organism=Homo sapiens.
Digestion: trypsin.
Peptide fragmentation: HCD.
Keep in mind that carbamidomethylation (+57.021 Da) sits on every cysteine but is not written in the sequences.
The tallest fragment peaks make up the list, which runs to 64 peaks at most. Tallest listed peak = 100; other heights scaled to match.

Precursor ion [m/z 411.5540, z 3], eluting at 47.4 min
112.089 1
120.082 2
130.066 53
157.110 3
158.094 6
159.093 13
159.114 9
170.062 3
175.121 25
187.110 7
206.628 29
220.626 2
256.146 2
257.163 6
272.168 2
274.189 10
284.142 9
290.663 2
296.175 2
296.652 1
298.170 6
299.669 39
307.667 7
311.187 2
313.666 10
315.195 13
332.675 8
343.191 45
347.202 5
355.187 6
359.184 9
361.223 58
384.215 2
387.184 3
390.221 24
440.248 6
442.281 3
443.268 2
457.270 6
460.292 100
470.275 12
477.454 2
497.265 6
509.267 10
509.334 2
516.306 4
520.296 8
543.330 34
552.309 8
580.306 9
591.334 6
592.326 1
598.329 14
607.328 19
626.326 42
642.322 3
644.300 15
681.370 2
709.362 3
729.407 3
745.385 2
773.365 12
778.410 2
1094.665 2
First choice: RWPWM[Oxidation]VSVR
Probability correct: 0.99
Modified residues: oxidation on M5
Chemical formula: C57H85N17O12S
Explained intensity: 63%
Measured neutral mass: 1231.640 Da
Order not fixed by the main ion series: R1-W2
Annotated peaks: 175.121: y1 | 274.189: y2 | 361.223: y3 | 460.292: y4 | 607.328: y5 | 343.191: b2 | 440.248: b3 | 220.626: b3++ | 626.326: b4 | 313.666: b4++ | 773.365: b5 | 387.184: b5++ | 157.110: y1-H2O | 158.094: y1-NH3 | 257.163: y2-NH3 | 442.281: y4-H2O | 443.268: y4-NH3 | 543.330: y5-CH4SO | 729.407: y6-CH4SO | 709.362: b5-CH4SO | 315.195: a2 | 598.329: a4 | 390.221: precursor-CH4SO+++ | 159.114: int VS-CO | 187.110: int VS | 256.146: int WP-CO | 284.142: int WP | 112.089: immonium R-NH3 | 159.093: immonium W